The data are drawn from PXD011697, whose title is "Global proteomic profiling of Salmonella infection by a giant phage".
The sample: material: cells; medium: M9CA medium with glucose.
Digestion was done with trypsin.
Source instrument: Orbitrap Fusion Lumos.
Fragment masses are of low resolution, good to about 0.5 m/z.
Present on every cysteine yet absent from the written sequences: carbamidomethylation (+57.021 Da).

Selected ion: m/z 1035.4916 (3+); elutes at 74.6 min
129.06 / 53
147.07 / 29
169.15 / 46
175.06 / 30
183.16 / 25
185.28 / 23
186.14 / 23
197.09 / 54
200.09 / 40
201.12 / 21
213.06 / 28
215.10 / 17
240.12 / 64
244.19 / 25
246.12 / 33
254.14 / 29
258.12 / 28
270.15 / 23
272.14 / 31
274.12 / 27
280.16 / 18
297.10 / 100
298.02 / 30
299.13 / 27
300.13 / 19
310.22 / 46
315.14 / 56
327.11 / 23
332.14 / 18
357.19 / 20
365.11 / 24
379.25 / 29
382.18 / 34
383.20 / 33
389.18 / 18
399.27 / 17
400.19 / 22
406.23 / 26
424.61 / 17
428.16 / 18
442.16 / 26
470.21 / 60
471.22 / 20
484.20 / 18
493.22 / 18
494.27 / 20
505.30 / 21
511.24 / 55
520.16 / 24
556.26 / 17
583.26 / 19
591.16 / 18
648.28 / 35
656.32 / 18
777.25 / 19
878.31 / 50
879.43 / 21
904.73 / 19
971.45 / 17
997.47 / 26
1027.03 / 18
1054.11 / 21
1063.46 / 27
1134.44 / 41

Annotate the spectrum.
y1 at 175.06, y2 at 246.12, b2 at 258.12, b3-H2O at 297.10, b3 at 315.14, y6++ or y3-NH3 at 389.18, a4 at 400.19, y3 at 406.23, b4 at 428.16, y4 at 505.30, b5-H2O at 511.24, y5 at 648.28, y6 at 777.25, y7 at 878.31, y7 isotope at 879.43, y18++ at 997.47, y19++ at 1054.11, y9 at 1063.46, y10 at 1134.44

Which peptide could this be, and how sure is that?
EQGLTPVLCIGETEAENEAGKTEE[Methyl]VCAR [0.85]; alternatively EQGLTPVLCIGETEAENEAGKTE[Methyl]EVCAR [0.05]
Same sequence; the site is what is uncertain.

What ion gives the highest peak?
m/z 297.10: b3-H2O, the first 3 residues (EQG), charge 1+ after loss of water.